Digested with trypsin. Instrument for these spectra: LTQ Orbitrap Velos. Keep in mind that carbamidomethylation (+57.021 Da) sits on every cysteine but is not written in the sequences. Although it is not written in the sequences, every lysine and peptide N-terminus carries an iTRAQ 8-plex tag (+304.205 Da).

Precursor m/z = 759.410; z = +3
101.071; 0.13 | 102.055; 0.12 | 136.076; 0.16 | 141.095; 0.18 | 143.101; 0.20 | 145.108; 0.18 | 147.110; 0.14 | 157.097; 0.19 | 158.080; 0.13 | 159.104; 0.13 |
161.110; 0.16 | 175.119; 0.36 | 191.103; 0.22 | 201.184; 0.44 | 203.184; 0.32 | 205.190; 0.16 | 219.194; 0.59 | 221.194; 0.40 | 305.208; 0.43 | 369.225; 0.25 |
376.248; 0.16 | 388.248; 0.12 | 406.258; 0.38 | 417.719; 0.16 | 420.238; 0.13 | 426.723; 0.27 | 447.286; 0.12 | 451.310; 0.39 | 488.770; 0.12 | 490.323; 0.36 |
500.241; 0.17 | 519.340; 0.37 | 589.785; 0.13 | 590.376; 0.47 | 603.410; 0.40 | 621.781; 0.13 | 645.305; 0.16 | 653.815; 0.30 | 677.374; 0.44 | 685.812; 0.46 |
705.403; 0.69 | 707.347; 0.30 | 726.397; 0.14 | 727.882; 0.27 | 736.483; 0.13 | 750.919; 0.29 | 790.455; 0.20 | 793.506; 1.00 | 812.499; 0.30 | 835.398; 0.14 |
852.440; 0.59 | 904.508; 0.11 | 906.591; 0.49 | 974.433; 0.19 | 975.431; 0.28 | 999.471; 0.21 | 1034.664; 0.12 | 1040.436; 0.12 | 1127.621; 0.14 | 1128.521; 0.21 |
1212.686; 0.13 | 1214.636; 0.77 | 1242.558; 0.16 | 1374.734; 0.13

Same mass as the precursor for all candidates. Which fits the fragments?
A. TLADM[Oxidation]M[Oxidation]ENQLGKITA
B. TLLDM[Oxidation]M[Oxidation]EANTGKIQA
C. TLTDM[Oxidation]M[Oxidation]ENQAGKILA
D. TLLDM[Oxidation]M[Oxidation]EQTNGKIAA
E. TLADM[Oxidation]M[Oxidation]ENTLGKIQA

(A)

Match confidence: 0.99
Marked peaks:
| m/z | ion |
|---|---|
| 793.506 | y5 |
| 705.403 | b4 |
| 852.440 | b5 |
| 906.591 | y6 |
| 590.376 | b3 |
| 603.410 | int(LGK) |
| 406.258 | b1 |
| 519.340 | b2 |
| 191.103 | y2 |
| 1128.521 | b7 |
| 999.471 | b6 |
| 1242.558 | b8 |
| 835.398 | y12-NH3++ |
| 736.483 | y4 |
| 101.071 | immonium Q |
| 388.248 | y5-H2O++ |
| 1034.664 | y7 |
| 102.055 | immonium E |